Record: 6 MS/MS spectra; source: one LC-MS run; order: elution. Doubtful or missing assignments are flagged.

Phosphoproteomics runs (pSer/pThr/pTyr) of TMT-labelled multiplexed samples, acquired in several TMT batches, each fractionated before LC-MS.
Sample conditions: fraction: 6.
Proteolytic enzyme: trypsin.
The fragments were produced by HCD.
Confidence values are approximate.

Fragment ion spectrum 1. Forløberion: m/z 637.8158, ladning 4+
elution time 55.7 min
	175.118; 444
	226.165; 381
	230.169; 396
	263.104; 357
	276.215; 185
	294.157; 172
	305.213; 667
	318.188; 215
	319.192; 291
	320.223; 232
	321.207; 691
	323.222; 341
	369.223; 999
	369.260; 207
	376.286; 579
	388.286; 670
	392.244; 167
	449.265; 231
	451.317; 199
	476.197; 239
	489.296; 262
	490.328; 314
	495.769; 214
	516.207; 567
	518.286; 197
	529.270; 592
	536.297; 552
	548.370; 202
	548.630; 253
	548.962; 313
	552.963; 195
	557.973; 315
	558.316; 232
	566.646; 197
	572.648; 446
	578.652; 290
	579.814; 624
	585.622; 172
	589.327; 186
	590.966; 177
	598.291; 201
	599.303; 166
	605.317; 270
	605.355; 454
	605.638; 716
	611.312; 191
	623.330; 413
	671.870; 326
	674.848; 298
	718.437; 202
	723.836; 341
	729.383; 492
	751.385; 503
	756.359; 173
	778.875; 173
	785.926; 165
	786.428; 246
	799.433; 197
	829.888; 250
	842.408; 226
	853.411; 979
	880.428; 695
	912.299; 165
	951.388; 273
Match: [+304.2071]-SGSSQELDGK[+304.2071]PSAS[+79.9663]PQER
Conf.: confident
Competing matches: none
Marked peaks: 175.118 is y1, 529.270 is y4, 951.388 is y8, 476.197 is y8²⁺, 392.244 is b1, 449.265 is b2, 536.297 is b3, 623.330 is b4, 751.385 is b5, 880.428 is b6, 799.433 is b10²⁺, 598.291 is y5-H3PO4, 756.359 is y7-H3PO4, 853.411 is y8-H3PO4, 671.870 is y10-H3PO4²⁺, 729.383 is y11-H3PO4²⁺, 785.926 is y12-H3PO4²⁺, 518.286 is b3-H2O, 605.317 is b4-H2O, 605.355 is internal DGK[+304.2071], 718.437 is internal LDGK[+304.2071], 305.213 is cleaved tag, 786.428 is y12-H3PO4²⁺ isotope

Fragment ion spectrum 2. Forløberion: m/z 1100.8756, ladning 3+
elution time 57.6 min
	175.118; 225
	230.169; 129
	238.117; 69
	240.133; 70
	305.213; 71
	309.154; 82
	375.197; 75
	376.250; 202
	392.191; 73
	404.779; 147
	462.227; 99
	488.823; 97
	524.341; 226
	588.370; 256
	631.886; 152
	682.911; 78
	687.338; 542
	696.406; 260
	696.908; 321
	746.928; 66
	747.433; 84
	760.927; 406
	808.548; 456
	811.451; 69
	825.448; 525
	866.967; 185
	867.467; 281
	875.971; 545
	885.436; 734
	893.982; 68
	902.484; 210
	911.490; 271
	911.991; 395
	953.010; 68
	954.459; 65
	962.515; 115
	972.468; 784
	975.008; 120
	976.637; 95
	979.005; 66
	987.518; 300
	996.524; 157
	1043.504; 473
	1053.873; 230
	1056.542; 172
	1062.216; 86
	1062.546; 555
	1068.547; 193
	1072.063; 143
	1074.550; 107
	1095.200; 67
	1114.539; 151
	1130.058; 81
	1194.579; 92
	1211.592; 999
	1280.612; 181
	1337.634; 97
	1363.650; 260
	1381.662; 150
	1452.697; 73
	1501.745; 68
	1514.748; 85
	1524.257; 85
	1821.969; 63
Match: [+304.2071]-AK[+304.2071]PAAQSEEETATS[+79.9663]PAASPTPQSAER
Conf.: probable
Competing matches: none
Marked peaks: 175.118 is y1, 375.197 is y3, 462.227 is y4, 687.338 is y6, 885.436 is y8, 972.468 is y9, 1043.504 is y10, 1114.539 is y11, 1211.592 is y12, 376.250 is b1, 808.548 is b2, 404.779 is b2²⁺, 976.637 is b4, 488.823 is b4²⁺, 524.341 is b5²⁺, 588.370 is b6²⁺, 631.886 is b7²⁺, 696.406 is b8²⁺, 760.927 is b9²⁺, 825.448 is b10²⁺, 875.971 is b11²⁺, 1821.969 is b12, 911.490 is b12²⁺, 954.459 is y9-H2O, 1280.612 is y13-H3PO4, 1381.662 is y14-H3PO4, 1452.697 is y15-H3PO4, 866.967 is b11-H2O²⁺, 902.484 is b12-H2O²⁺, 953.010 is b13-H2O²⁺, 996.524 is b14-H3PO4²⁺, 1095.200 is p-NH3³⁺, 240.133 is internal PAA, 305.213 is cleaved tag, 696.908 is b8²⁺ isotope, 867.467 is b11-H2O²⁺ isotope, 911.991 is b12²⁺ isotope

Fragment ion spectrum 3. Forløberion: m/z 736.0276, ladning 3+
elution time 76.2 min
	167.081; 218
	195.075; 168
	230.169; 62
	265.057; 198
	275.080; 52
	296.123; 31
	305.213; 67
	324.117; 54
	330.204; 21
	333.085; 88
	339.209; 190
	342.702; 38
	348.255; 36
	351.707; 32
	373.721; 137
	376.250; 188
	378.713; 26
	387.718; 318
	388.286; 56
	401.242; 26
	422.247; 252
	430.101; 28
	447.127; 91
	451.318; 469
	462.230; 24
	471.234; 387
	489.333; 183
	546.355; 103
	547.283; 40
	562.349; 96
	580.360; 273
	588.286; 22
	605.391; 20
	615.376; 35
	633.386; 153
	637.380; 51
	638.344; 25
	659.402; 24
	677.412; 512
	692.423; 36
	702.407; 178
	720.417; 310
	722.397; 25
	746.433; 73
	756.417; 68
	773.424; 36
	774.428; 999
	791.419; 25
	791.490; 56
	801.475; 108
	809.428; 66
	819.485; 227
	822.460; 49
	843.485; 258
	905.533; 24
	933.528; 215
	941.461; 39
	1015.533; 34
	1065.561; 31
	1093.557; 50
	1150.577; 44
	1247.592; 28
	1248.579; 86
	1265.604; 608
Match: [+304.2071]-ALGSSVNC[+57.0215]GDPS[+79.9663]PEK[+304.2071]
Conf.: confident
Competing matches: none
Marked peaks: 451.318 is y1, 580.360 is y2, 677.412 is y3, 339.209 is y3²⁺, 941.461 is y5, 471.234 is y5²⁺, 376.250 is b1, 489.333 is b2, 546.355 is b3, 633.386 is b4, 720.417 is b5, 819.485 is b6, 933.528 is b7, 1093.557 is b8, 1150.577 is b9, 1265.604 is b10, 562.349 is y2-H2O, 659.402 is y3-H2O, 330.204 is y3-H2O²⁺, 746.433 is y4-H3PO4, 373.721 is y4-H3PO4²⁺, 843.485 is y5-H3PO4, 422.247 is y5-H3PO4²⁺, 462.230 is y5-H2O²⁺, 1015.533 is y7-H3PO4, 588.286 is y8-H3PO4²⁺, 615.376 is b4-H2O, 702.407 is b5-H2O, 801.475 is b6-H2O, 1247.592 is b10-H2O, 1248.579 is b10-NH3, 348.255 is a1, 605.391 is a4, 692.423 is a5, 791.490 is a6, 905.533 is a7, 1065.561 is a8, 265.057 is internal PS[+79.9663], 275.080 is internal NC[+57.0215], 333.085 is internal C[+57.0215]GD, 447.127 is internal NC[+57.0215]GD, 305.213 is cleaved tag

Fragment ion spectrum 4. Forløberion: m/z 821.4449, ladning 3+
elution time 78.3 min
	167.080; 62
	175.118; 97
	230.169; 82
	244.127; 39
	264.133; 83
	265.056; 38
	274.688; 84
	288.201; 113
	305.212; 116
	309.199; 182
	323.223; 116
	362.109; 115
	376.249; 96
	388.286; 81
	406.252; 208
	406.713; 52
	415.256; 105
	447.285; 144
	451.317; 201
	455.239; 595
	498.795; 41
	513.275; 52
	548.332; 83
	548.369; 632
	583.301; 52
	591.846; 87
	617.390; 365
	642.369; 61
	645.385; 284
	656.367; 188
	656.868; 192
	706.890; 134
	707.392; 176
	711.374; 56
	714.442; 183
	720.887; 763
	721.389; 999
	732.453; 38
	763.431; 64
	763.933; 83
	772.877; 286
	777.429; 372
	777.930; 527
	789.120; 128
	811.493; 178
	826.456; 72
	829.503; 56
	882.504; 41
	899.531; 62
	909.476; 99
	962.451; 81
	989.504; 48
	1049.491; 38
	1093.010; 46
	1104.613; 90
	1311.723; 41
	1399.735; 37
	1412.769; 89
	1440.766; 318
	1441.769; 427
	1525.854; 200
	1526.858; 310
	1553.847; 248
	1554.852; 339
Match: [+304.2071]-ARPAQAPVSEELPPS[+79.9663]PK[+304.2071]
Conf.: confident
Competing matches: none
Marked peaks: 451.317 is y1, 548.369 is y2, 274.688 is y2²⁺, 406.713 is y4²⁺, 909.476 is y5, 455.239 is y5²⁺, 376.249 is b1, 899.531 is b6, 498.795 is b7²⁺, 548.332 is b8²⁺, 591.846 is b9²⁺, 1311.723 is b10, 656.367 is b10²⁺, 1440.766 is b11, 720.887 is b11²⁺, 1553.847 is b12, 777.429 is b12²⁺, 617.390 is y3-H3PO4, 309.199 is y3-H3PO4²⁺, 714.442 is y4-H3PO4, 811.493 is y5-H3PO4, 406.252 is y5-H3PO4²⁺, 882.504 is b6-NH3, 1412.769 is a11, 1525.854 is a12, 265.056 is internal PS[+79.9663], 362.109 is internal PPS[+79.9663], 305.212 is cleaved tag, 656.868 is b10²⁺ isotope, 721.389 is b11²⁺ isotope, 777.930 is b12²⁺ isotope, 1441.769 is b11 isotope, 1526.858 is a12 isotope, 1554.852 is b12 isotope

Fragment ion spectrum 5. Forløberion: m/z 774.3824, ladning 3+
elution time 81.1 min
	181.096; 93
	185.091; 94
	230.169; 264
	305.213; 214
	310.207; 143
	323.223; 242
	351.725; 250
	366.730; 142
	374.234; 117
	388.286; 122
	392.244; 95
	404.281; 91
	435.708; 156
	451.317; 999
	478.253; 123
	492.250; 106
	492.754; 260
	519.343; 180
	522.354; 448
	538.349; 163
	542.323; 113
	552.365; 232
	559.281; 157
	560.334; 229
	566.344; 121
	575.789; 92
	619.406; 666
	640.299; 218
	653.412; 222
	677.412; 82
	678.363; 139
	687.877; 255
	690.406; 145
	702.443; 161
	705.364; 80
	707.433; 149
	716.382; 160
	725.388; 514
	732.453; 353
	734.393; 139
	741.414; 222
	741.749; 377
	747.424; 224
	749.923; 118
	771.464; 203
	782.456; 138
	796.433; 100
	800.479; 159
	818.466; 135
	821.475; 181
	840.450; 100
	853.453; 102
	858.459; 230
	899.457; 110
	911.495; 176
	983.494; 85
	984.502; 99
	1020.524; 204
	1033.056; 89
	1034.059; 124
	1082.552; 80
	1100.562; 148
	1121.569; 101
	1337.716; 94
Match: [+304.2071]-SPAPSNPTLS[+79.9663]PST[+79.9663]PAK[+304.2071] as its M+1 isotope
Conf.: possible
Competing matches: [+304.2071]-SPAPSNPT[+79.9663]LSPST[+79.9663]PAK[+304.2071] as its M+1 isotope, unlikely
Marked peaks, assuming the first: 451.317 is y1, 522.354 is y2, 619.406 is y3, 310.207 is y3²⁺, 984.502 is y6, 492.754 is y6²⁺, 392.244 is b1, 560.334 is b3, 858.459 is b6, 702.443 is y4-H3PO4, 351.725 is y4-H3PO4²⁺, 542.323 is b3-H2O, 840.450 is b6-H2O, 305.213 is cleaved tag

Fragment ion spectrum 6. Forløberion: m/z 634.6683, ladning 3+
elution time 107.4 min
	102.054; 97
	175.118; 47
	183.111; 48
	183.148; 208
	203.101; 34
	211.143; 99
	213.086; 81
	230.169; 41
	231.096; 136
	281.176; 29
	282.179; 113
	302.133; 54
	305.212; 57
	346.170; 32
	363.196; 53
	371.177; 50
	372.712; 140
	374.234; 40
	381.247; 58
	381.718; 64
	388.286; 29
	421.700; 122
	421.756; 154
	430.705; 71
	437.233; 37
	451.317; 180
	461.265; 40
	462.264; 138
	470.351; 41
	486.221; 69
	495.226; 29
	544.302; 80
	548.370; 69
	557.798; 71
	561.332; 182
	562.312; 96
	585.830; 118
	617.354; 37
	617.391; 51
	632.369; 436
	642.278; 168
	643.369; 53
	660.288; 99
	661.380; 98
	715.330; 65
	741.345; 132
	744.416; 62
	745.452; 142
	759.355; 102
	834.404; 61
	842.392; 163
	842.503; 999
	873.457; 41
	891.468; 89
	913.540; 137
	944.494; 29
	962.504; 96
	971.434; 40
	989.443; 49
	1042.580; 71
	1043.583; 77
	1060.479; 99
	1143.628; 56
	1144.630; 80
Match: [+304.2071]-S[+79.9663]STVTEAPIAVVTSR
Conf.: probable
Competing matches: [+304.2071]-SS[+79.9663]TVTEAPIAVVTSR, unlikely
Marked peaks, assuming the first: 175.118 is y1, 363.196 is y3, 462.264 is y4, 561.332 is y5, 632.369 is y6, 745.452 is y7, 842.503 is y8, 421.756 is y8²⁺, 913.540 is y9, 1042.580 is y10, 1143.628 is y11, 660.288 is b3, 759.355 is b4, 989.443 is b6, 1060.479 is b7, 346.170 is y3-NH3, 544.302 is y5-NH3, 461.265 is b2-H3PO4, 562.312 is b3-H3PO4, 642.278 is b3-H2O, 661.380 is b4-H3PO4, 741.345 is b4-H2O, 842.392 is b5-H2O, 891.468 is b6-H3PO4, 971.434 is b6-H2O, 962.504 is b7-H3PO4, 183.148 is internal PI-CO, 203.101 is internal TE-CO, 211.143 is internal PI, 213.086 is internal TE-H2O, 231.096 is internal TE, 282.179 is internal API, 302.133 is internal TEA, 381.247 is internal PIAV, 102.054 is E immonium, 305.212 is cleaved tag, 1043.583 is y10 isotope, 1144.630 is y11 isotope